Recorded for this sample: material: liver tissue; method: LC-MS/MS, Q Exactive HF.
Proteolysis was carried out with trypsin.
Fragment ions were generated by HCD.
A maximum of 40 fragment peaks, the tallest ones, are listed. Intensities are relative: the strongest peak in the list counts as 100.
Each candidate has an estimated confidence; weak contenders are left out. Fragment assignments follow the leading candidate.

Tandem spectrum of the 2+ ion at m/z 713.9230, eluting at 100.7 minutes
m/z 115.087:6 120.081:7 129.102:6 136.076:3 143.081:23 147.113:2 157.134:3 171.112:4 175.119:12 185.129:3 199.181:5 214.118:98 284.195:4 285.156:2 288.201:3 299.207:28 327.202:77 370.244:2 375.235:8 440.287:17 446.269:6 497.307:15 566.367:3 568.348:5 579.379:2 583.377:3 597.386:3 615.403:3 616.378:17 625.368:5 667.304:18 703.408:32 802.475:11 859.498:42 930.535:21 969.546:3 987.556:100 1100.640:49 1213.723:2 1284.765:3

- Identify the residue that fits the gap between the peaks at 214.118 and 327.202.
  A gap of 113.084 fits leucine or isoleucine (L/I), residue mass 113.084.

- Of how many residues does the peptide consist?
  It contains 15 residues.

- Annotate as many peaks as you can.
  m/z 115.09: a1
m/z 143.08: b1
m/z 157.13: internal AI-CO
m/z 171.11: internal IG
m/z 175.12: y1
m/z 185.13: internal AI
m/z 214.12: b2
m/z 284.20: internal IIG
m/z 285.16: internal GAGV
m/z 288.20: y2
m/z 299.21: a3
m/z 327.20: b3
m/z 375.24: y3
m/z 440.29: b4
m/z 446.27: y4
m/z 497.31: b5
m/z 568.35: b6
m/z 616.38: y6
m/z 625.37: b7
m/z 703.41: y7
m/z 802.48: y8
m/z 859.50: y9
m/z 930.54: y10
m/z 969.55: y11-H2O
m/z 987.56: y11
m/z 1100.64: y12
m/z 1213.72: y13
m/z 1284.77: y14

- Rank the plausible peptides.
  [Carbamyl]-VAIIGAGVSGLASIR - 99%

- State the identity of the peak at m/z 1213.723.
  The signal at m/z 1213.723 is annotated y13: the last 13 residues (IIGAGVSGLASIR), charge 1+.